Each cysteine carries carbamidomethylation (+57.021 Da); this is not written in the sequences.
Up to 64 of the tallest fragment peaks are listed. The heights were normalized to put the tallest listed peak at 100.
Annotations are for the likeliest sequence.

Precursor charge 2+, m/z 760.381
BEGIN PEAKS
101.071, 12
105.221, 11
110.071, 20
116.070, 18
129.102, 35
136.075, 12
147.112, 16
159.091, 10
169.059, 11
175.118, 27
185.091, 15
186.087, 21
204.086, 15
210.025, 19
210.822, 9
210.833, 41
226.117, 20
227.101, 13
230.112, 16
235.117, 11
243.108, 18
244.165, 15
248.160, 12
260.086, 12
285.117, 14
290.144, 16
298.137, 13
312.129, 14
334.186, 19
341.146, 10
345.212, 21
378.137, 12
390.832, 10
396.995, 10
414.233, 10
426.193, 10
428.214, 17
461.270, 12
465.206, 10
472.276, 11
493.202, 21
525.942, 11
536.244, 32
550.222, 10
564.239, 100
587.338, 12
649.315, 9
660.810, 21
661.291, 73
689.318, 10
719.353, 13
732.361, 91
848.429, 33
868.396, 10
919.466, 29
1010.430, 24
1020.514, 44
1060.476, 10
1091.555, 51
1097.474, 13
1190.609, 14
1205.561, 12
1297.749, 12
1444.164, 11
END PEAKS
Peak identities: y1 +K (147.112), y2 +P (244.165), y3 +T (345.212), y5 +EI (587.338), y8 +SSS (848.429), y9 +A (919.466), y10 +T (1020.514), y11 +A (1091.555), y12 +V (1190.609), b2 +AN (186.087), b3 +G (243.108), y1-H2O (129.102), b2-NH3 (169.059), b4-H2O (312.129)
Possible peptides:
* ANGSVATASSSEITPK, 0.99
Chemical formula: C62H106N18O26
Explained intensity: 26%
Bonds covered: 11 of 15
From protein: Fascin (LOC116297236, A0A6P8I187)
Protein positions: 302-317
Measured neutral mass: 1518.747 Da
Termini: one end was not made by the enzyme
Order taken from the database: A1-N2, E12-I13

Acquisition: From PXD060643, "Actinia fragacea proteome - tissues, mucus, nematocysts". Material from Actinia fragacea was analysed. Digestion enzyme: trypsin. Instrument used: Q Exactive HF. Fragmentation used: HCD.